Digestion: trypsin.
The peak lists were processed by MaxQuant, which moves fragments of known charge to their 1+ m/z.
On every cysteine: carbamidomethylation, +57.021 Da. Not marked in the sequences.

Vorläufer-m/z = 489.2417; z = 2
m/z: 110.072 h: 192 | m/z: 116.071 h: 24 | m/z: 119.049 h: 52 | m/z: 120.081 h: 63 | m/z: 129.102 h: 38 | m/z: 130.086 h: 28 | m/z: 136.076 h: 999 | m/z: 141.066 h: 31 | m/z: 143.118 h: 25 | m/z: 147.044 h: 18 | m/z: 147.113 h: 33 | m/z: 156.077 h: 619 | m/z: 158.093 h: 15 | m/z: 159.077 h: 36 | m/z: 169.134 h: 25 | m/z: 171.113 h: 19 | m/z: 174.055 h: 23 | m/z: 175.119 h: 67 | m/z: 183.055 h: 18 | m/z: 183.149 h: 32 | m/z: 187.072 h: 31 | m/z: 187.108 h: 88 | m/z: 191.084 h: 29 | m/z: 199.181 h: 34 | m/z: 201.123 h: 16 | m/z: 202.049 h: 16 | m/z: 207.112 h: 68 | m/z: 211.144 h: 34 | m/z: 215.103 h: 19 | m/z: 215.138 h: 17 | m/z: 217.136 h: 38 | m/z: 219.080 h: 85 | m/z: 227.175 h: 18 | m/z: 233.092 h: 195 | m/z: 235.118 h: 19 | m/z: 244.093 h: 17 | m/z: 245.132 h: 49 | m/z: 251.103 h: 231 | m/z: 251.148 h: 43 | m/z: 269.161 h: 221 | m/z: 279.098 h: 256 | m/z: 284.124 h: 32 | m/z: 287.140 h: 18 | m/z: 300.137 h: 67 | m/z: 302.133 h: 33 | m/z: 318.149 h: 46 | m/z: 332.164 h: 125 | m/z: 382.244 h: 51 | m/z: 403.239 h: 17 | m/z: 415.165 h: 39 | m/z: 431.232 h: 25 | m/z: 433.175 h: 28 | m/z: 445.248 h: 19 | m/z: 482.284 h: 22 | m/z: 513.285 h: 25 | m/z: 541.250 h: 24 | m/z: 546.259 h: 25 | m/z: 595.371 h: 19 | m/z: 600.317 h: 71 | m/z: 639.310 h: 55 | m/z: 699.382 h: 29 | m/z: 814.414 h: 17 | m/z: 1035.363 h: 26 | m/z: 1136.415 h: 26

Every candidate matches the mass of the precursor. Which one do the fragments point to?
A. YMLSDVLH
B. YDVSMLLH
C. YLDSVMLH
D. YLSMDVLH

Answer: B (YDVSMLLH).

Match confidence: very high, 99%
What each peak is:
immonium Y	136.08
y1	156.08
b2	279.10
a2	251.10
y2	269.16
immonium H	110.07
int. SML	332.16
int. VS	187.11
int. SM	219.08
y5	600.32
int. VSM-H2O	300.14
y3	382.24
int. ML	245.13
int. VSM	318.15
y2-H2O	251.15
int. ML-CO	217.14
int. LL-CO	199.18
int. DVS	302.13
int. DVS-H2O	284.12
y6	699.38
int. SM-CO	191.08
int. DVSM	433.18
int. VSML	431.23
y4	513.29
int. SMLL	445.25
int. DV	215.10
int. LL	227.18
y7	814.41